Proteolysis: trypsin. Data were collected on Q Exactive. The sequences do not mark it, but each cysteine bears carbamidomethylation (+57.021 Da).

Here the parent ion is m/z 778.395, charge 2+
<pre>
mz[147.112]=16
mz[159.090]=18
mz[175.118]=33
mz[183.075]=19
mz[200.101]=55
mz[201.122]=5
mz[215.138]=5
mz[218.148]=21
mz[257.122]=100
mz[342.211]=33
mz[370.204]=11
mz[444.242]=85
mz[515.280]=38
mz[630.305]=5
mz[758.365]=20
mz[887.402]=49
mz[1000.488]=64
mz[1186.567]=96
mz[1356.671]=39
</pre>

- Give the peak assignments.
  147.11	y1 +K
218.15	y2 +A
444.24	y4 +PE
515.28	y5 +A
630.31	y6 +D
758.37	y7 +Q
887.40	y8 +E
1000.49	y9 +L
1186.57	y10 +W
1356.67	y12 +GL
200.10	b2 +AQ
257.12	b3 +G
370.20	b4 +L
201.12	y2-NH3
183.08	b2-NH3
342.21	a4
159.09	immonium W

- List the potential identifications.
  AQGLWLEQDAPEAK
Posterior probability: 0.99